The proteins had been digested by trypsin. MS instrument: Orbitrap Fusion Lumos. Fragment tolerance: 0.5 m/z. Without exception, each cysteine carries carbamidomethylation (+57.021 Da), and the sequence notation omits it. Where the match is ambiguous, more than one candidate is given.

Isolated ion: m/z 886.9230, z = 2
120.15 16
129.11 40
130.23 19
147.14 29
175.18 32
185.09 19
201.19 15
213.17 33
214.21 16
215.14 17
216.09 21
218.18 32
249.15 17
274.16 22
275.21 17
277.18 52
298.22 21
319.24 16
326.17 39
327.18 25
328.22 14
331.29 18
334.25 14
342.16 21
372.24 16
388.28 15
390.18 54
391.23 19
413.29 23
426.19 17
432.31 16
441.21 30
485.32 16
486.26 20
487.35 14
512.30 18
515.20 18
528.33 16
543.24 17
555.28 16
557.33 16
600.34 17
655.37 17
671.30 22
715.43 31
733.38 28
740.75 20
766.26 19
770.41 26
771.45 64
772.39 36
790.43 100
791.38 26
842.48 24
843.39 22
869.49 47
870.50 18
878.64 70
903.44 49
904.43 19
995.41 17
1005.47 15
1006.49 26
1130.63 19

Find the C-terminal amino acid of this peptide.
Lysine, symbol K.

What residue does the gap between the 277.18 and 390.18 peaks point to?
The residue matching the gap of 113.00 is leucine or isoleucine (L/I), residue mass 113.08.

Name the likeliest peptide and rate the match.
M[Oxidation]EINTYYAPEDVIAK (confident)

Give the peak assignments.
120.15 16 a1+
129.11 40 y1-H2O+
130.23 19 ?
147.14 29 y1+
175.18 32 ?
185.09 19 ?
201.19 15 ?
213.17 33 ?
214.21 16 ?
215.14 17 ?
216.09 21 ?
218.18 32 y2+
249.15 17 a2+
274.16 22 ?
275.21 17 ?
277.18 52 b2+
298.22 21 ?
319.24 16 ?
326.17 39 ?
327.18 25 ?
328.22 14 ?
331.29 18 y3+
334.25 14 ?
342.16 21 ?
372.24 16 b3-H2O+
388.28 15 ?
390.18 54 b3+
391.23 19 b3+ 13C
413.29 23 y4-NH3+
426.19 17 ?
432.31 16 ?
441.21 30 ?
485.32 16 ?
486.26 20 b4-H2O+
487.35 14 ?
512.30 18 ?
515.20 18 ?
528.33 16 y5-NH3+
543.24 17 ?
555.28 16 ?
557.33 16 ?
600.34 17 ?
655.37 17 ?
671.30 22 ?
715.43 31 ?
733.38 28 ?
740.75 20 ?
766.26 19 ?
770.41 26 ?
771.45 64 y7+
772.39 36 y7+ 13C
790.43 100 ?
791.38 26 ?
842.48 24 y8+
843.39 22 ?
869.49 47 ?
870.50 18 ?
878.64 70 ?
903.44 49 ?
904.43 19 ?
995.41 17 ?
1005.47 15 y9+
1006.49 26 ?
1130.63 19 ?

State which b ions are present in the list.
b2 and b3.

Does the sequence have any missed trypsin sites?
No, none.

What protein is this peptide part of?
T4-like DNA polymerase (SPN3US_0044, G5DED7), residues 1 to 15.